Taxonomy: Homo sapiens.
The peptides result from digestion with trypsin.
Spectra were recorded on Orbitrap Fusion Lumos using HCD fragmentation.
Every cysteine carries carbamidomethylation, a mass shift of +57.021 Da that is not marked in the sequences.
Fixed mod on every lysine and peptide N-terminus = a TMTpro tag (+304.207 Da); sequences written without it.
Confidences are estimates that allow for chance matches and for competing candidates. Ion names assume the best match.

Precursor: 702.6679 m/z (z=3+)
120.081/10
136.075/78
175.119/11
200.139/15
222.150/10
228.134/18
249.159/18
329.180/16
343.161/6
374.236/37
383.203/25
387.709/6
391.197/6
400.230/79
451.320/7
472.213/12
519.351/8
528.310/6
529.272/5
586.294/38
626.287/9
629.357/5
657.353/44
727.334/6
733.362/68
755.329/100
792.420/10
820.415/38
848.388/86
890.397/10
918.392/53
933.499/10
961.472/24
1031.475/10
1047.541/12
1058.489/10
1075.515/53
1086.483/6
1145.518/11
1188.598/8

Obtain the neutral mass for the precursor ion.
2104.982 Da, calculated as (m/z − 1.00728) × 3.

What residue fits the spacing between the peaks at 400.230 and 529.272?
The match is glutamate (E): gap 129.042, residue mass 129.043.

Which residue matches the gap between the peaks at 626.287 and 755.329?
The spacing of 129.042 matches glutamate (E), whose residue mass is 129.043.

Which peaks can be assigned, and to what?
175.119 = y1+, 400.230 = y4+, 529.272 = y5+, 586.294 = y6+, 733.362 = y7+, 848.388 = y8+, 961.472 = y9+, 1075.515 = y10+, 1188.598 = y11+, 472.213 = b1+, 626.287 = b3+, 755.329 = b4+, 918.392 = b5+, 1031.475 = b6+, 1145.518 = b7+, 383.203 = y4-NH3+, 1058.489 = y10-NH3+, 528.310 = b3-H3PO4+, 657.353 = b4-H3PO4+, 820.415 = b5-H3PO4+, 933.499 = b6-H3PO4+, 1047.541 = b7-H3PO4+, 727.334 = a4+, 890.397 = a5+, 200.139 = int(IN-CO), 228.134 = int(IN), 343.161 = int(NID), 391.197 = int(YIN), 120.081 = immonium F, 136.075 = immonium Y

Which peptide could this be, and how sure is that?
* S[+79.9663]PGEYINIDFGEPGAR (0.99)

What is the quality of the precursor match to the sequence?
Calculated m/z 702.6670 implies an error of +1.3 ppm.

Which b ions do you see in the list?
b1, b3, b4, b5, b6 and b7.

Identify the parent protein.
Insulin receptor substrate 2 (IRS2, Q9Y4H2), residues 915 to 930.

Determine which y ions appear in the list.
y1, y4, y5, y6, y7, y8, y9, y10 and y11.